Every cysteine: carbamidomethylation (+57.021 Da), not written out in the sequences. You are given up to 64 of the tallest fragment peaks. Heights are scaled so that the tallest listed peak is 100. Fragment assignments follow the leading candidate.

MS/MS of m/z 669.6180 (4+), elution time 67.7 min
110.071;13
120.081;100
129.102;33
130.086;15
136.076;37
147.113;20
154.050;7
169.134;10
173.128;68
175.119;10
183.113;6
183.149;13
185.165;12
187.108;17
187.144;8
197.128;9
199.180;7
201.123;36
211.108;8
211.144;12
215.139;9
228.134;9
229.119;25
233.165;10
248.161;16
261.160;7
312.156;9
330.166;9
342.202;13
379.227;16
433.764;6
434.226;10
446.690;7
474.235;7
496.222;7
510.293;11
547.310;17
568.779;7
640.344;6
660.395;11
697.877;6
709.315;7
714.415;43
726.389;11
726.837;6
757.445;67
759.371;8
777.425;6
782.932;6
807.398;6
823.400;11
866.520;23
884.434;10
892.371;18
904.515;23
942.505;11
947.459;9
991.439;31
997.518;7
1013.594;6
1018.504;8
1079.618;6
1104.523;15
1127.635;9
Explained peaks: y1 147.11 | y8 866.52 | y8^2+ 433.76 | y9 1013.59 | y10 1127.64 | b2 201.12 | y1-H2O 129.10 | y1-NH3 130.09 | b2-H2O 183.11 | a2 173.13 | Imm-H 110.07 | Imm-F 120.08 | Imm-Y 136.08
Matches: {"SLFDQGLKHYFIVNFPQRPGALK": 0.60}
Neutral mass: 2674.443 Da

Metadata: enzyme=trypsin. MS instrument: Orbitrap Exploris 480 | fragmentation: HCD.